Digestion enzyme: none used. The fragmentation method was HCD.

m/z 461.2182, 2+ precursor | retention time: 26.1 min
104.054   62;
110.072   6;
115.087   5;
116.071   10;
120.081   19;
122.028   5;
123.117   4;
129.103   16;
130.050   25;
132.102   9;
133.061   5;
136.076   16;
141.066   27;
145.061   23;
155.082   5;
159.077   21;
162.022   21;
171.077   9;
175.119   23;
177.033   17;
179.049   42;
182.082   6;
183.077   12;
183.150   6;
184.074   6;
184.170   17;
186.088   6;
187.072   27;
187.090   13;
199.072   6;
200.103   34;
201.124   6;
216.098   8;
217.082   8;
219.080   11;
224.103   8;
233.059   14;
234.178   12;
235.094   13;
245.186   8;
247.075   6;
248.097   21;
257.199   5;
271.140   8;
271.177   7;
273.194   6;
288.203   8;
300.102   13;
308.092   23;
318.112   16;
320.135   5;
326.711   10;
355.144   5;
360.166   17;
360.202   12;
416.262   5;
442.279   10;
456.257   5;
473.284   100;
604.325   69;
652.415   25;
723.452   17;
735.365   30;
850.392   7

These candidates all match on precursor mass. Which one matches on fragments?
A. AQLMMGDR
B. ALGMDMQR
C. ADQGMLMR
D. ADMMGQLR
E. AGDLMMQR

D

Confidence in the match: 99%
Fragment ions:
175.119 → y1
288.203 → y2
416.262 → y3
473.284 → y4
604.325 → y5
735.365 → y6
850.392 → y7
187.072 → b2
318.112 → b3
271.177 → y2-NH3
456.257 → y4-NH3
300.102 → b3-H2O
159.077 → a2
104.054 → M immonium